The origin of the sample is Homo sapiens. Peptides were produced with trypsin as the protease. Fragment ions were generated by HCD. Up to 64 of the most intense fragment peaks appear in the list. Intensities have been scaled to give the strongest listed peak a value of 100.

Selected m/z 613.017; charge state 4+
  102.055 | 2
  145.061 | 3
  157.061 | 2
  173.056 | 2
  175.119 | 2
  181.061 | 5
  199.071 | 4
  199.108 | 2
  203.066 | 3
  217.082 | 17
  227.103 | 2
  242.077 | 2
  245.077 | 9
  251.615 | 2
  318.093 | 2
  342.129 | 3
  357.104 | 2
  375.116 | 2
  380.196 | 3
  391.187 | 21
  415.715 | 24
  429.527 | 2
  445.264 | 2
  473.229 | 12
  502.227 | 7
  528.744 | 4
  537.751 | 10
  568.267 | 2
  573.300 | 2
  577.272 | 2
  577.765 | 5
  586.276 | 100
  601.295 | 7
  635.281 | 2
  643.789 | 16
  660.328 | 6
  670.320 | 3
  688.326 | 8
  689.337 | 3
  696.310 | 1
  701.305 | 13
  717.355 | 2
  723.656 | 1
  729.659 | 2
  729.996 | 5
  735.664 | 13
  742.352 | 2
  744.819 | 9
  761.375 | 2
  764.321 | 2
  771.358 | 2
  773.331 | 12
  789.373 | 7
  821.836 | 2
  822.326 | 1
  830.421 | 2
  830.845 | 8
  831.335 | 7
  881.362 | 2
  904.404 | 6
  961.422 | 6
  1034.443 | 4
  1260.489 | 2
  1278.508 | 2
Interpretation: DETRVSTN[+0.9840]GSDDPEDAGAGENRR
P(correct): 99%
Modified residues: deamidation on N8
Monoisotopic mass: 2448.0385 Da
Explained intensity: 90%
Backbone bonds with an ion: 16 of 22
Order not fixed by the main ion series: D1-E2, T3-R4, G17-E20, N21-R22
Identified fragments:
  102.055 | 2 (immonium E)
  145.061 | 3 (int. GS)
  157.061 | 2 (n/a)
  173.056 | 2 (int. N[+0.9840]G)
  175.119 | 2 (y(1)+)
  181.061 | 5 (n/a)
  199.071 | 4 (n/a)
  199.108 | 2 (int. PE-CO)
  203.066 | 3 (int. SD)
  217.082 | 17 (a(2)+)
  227.103 | 2 (int. PE)
  242.077 | 2 (n/a)
  245.077 | 9 (b(2)+)
  251.615 | 2 (b(4)++)
  318.093 | 2 (int. SDD)
  342.129 | 3 (int. DPE)
  357.104 | 2 (n/a)
  375.116 | 2 (int. N[+0.9840]GSD)
  380.196 | 3 (y(7)++)
  391.187 | 21 (y(11)+++)
  415.715 | 24 (y(8)++)
  429.527 | 2 (y(12)+++)
  445.264 | 2 (y(3)+)
  473.229 | 12 (y(9)++)
  502.227 | 7 (b(4)+)
  528.744 | 4 (y(10)-H2O++)
  537.751 | 10 (y(10)++)
  568.267 | 2 (n/a)
  573.300 | 2 (a(5)+)
  577.272 | 2 (y(11)-H2O++)
  577.765 | 5 (y(11)-NH3++)
  586.276 | 100 (y(11)++)
  601.295 | 7 (b(5)+)
  635.281 | 2 (y(12)-NH3++)
  643.789 | 16 (y(12)++)
  660.328 | 6 (a(6)+)
  670.320 | 3 (b(6)-H2O+)
  688.326 | 8 (b(6)+)
  689.337 | 3 (n/a)
  696.310 | 1 (n/a)
  701.305 | 13 (y(13)++)
  717.355 | 2 (n/a)
  723.656 | 1 (n/a)
  729.659 | 2 (n/a)
  729.996 | 5 (n/a)
  735.664 | 13 (y(21)+++)
  742.352 | 2 (y(7)-NH3+)
  744.819 | 9 (y(14)++)
  761.375 | 2 (a(7)+)
  764.321 | 2 (y(15)-H2O++)
  771.358 | 2 (b(7)-H2O+)
  773.331 | 12 (y(15)++)
  789.373 | 7 (b(7)+)
  821.836 | 2 (y(16)-H2O++)
  822.326 | 1 (y(16)-NH3++)
  830.421 | 2 (y(8)+)
  830.845 | 8 (y(16)++)
  831.335 | 7 (n/a)
  881.362 | 2 (y(17)++)
  904.404 | 6 (b(8)+)
  961.422 | 6 (b(9)+)
  1034.443 | 4 (n/a)
  1260.489 | 2 (b(12)-H2O+)
  1278.508 | 2 (b(12)+)